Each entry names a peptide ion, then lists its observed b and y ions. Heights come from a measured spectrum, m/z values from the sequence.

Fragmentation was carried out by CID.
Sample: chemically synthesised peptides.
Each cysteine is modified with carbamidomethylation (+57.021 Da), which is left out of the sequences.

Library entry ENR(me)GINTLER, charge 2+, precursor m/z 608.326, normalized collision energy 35
175.119 30 y1
304.162 10 y2
400.206 10 b7++
414.210 40 b3
417.246 20 y3
471.231 20 b4
486.783 30 y8++
518.293 30 y4
521.270 20 b9++
543.804 999 y9++
584.315 40 b5
632.336 80 y5
698.358 20 b6
745.420 20 y6
799.406 40 b7
802.442 210 y7
912.490 90 b8
1041.532 210 b9

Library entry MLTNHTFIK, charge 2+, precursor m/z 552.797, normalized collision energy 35
245.132 117 b2
260.197 52 y2
346.180 65 b3
380.211 26 y6++
407.265 104 y3
423.202 26 b7++
430.735 597 y7++
487.277 337 y8++
508.313 182 y4
597.281 117 b5
645.372 169 y5
698.329 78 b6
759.415 221 y6
845.397 130 b7
860.462 999 y7
958.482 337 b8
973.547 104 y8

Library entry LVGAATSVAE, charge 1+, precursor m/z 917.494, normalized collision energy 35
412.255 62 b5
506.246 104 y5
513.303 104 b6
577.283 83 y6
600.335 250 b7
648.320 21 y7
699.404 999 b8
705.341 229 y8
770.441 458 b9

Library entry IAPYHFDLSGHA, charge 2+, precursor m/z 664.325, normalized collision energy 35
227.114 10 y2
371.167 20 y4
442.206 60 y8++
484.251 60 y5
523.738 20 y9++
572.265 999 y10++
582.303 20 b5
599.278 30 y6
607.783 100 y11++
619.801 310 b11++
746.347 60 y7
844.399 30 b7
883.406 50 y8
957.483 10 b8
1101.536 10 b10
1143.522 40 y10

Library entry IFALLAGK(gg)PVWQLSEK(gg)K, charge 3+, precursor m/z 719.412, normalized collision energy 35
261.160 140 b2
332.197 190 b3
359.708 30 y5++
389.251 80 y2
423.738 20 y6++
445.281 250 b4
513.311 70 b9++
516.777 260 y7++
518.293 60 y3
558.365 230 b5
562.845 30 b10++
566.311 20 y8++
605.325 250 y4
614.838 440 y9++
629.402 370 b6
655.885 60 b11++
686.424 90 b7
735.907 280 y10++
764.418 929 y11++
776.456 60 b13++
799.936 719 y12++
819.972 30 b14++
846.468 70 y6
856.478 999 y13++
884.493 40 b15++
913.020 180 y14++
928.561 190 b8
948.539 959 y15++
1005.562 60 b16++
1022.073 90 y16++
1025.614 20 b9
1032.547 120 y7
1124.683 50 b10
1228.668 80 y9
1310.762 10 b11

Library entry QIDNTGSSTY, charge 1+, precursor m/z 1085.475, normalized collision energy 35
357.177 34 b3
370.161 34 y3
457.193 138 y4
471.220 103 b4
514.214 121 y5
572.267 258 b5
615.262 362 y6
629.289 121 b6
716.321 293 b7
729.305 517 y7
803.353 276 b8
844.332 551 y8
904.401 999 b9
957.416 52 y9

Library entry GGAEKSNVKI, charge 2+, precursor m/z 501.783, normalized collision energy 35
186.087 30 b3
260.197 130 y2
280.674 10 y5++
315.130 50 b4
344.721 40 y6++
359.265 30 y3
372.188 30 b8++
409.243 40 y7++
436.235 240 b9++
443.225 70 b5
444.761 659 y8++
473.308 130 y4
530.257 60 b6
560.340 150 y5
644.300 70 b7
688.435 120 y6
743.368 999 b8
817.478 40 y7
871.463 90 b9
888.515 10 y8

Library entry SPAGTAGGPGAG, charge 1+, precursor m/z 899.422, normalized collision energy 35
301.151 62 y4
414.198 47 b5
415.194 47 y6
485.235 156 b6
486.231 140 y7
587.278 78 y8
599.278 375 b8
644.300 172 y9
696.331 16 b9
715.337 203 y10
753.353 125 b10
812.390 78 y11
824.390 999 b11

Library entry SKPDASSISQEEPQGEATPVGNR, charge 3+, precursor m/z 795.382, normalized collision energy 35
337.161 10 b7++
346.183 50 y3
428.214 20 b4
445.252 30 y4
450.730 20 y9++
499.251 50 b5
501.249 20 b10++
542.305 509 y5
563.286 809 y11++
565.770 20 b11++
586.283 10 b6
627.807 60 y12++
630.291 80 b12++
643.352 270 y6
673.315 50 b7
678.818 10 b13++
692.329 30 y13++
714.389 220 y7
742.847 70 b14++
756.358 90 y14++
771.358 80 b15++
786.399 999 b8
799.874 20 y15++
835.879 100 b16++
843.432 60 y8
856.416 40 y16++
871.397 130 b17++
873.431 60 b9
899.932 30 y17++
900.453 270 y9
921.921 190 b18++
943.448 20 y18++
970.448 30 b19++
978.966 50 y19++
1001.490 60 b10
1019.982 100 b20++
1028.512 20 y10
1036.480 20 y20++
1048.493 30 b21++
1085.006 130 y21++
1105.514 30 b22++
1125.565 300 y11
1130.532 90 b11
1254.607 20 y12
1259.575 490 b12
1383.650 20 y13